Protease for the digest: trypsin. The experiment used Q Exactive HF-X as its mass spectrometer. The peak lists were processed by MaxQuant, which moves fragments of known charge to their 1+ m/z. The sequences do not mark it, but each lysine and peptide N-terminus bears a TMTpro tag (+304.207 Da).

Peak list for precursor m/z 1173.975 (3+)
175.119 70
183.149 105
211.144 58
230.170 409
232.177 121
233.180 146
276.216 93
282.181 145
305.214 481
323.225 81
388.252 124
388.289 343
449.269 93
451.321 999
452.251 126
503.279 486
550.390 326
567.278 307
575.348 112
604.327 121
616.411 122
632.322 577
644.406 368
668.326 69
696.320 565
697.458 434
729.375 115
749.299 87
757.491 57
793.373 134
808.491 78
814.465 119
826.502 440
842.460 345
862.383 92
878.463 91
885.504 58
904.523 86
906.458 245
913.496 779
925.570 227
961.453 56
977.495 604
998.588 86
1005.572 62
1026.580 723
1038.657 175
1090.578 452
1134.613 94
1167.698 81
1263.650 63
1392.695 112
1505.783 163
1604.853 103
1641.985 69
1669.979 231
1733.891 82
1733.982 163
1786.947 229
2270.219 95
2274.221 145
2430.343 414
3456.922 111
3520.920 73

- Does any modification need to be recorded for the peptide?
  Yes. Modification entry: oxidation on M1.

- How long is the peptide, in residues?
  Residue count: 22.

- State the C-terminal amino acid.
  Lysine, symbol K.

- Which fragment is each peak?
  y1 at 451.321 | y2 at 550.390 | y3 at 697.458 | y4 at 826.502 | y5 at 925.570 | y6 at 1038.657 | y7 at 1167.698 | y12 at 1786.947 | y15 at 2430.343 | b1 at 452.251 | b2 at 567.278 | b3 at 696.320 | b4 at 793.373 | b5 at 906.458 | b6 at 977.495 | b7 at 1090.578 | b10 at 1733.982 | y4-H2O at 808.491 | y7-H2O^2 at 575.348 | b2-CH4SO at 503.279 | b3-CH4SO at 632.322 | b4-CH4SO at 729.375 | b5-CH4SO at 842.460 | b6-CH4SO at 913.496 | b7-CH4SO at 1026.580 | b10-CH4SO at 1669.979 | a3 at 668.326 | a5 at 878.463 | int(PI-CO) at 183.149 | int(PI) at 211.144 | int(PIA) at 282.181 | int(PNK) at 644.406 | int(PYTEEE) at 749.299 | int(IPNK) at 757.491 | int(PNKPY) at 904.523 | int(PNKPYT) at 1005.572 | whole tag at 305.214

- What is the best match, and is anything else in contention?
  M(+15.99)DEPIAIPNKPYTEEELVEFVK
Confidence: 99%

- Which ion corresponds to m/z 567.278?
  m/z 567.278: b2, the first 2 residues (MD), charge 1+.

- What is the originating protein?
  Calsequestrin-2 (CASQ2, O14958), residues 221 to 242.

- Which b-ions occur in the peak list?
  b1, b2, b3, b4, b5, b6, b7 and b10.

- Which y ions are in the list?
  y1, y2, y3, y4, y5, y6, y7, y12 and y15.